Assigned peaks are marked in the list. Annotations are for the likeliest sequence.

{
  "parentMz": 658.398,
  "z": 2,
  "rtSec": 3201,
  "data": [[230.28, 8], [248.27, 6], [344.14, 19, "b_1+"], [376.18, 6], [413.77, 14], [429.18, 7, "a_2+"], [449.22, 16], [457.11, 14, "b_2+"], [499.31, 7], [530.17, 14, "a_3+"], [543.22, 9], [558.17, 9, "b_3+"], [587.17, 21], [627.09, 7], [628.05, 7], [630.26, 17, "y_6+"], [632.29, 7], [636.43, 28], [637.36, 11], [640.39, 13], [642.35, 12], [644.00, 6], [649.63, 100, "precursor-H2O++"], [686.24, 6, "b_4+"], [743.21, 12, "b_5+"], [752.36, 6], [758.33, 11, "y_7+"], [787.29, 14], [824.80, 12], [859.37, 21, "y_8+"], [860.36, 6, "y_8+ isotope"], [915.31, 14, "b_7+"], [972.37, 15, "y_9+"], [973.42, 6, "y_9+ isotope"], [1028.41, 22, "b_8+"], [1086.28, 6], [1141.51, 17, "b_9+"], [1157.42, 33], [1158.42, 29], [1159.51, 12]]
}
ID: (tmt)-NLTQGTALIR (confidence 99%)
Elemental formula: C54[13C]4H103N16[15N]O17; Share of listed intensity explained: 52%; Protein's organism: Homo sapiens; Neutral mass: 1314.781 Da; Order not fixed by the main ion series: T6-A7

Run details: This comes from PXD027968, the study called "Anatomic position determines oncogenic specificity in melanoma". The sample analysed here came from Homo sapiens. Cell lysis, anti-V5 immunoprecipitation on Protein G beads, on-bead trypsin/LysC digestion, TMT11-plex labelling, high-pH reversed-phase fractionation into 4 fractions; EASY-nLC 1200 with Orbitrap Fusion Lumos, MS3 SPS. Recorded for this sample: strain: WM3918; material: melanoma cells; genotype: CRKL overexpression; extract: anti-V5 immunoprecipitation; multiplexed groups: V5-tagged CRKL bait (6 replicates) and untagged CRKL control (5 replicates). Proteins were subjected to digestion with trypsin. MS/MS on Orbitrap Fusion Lumos, fragmentation by CID. Expect fragment mass errors of up to 0.5 m/z.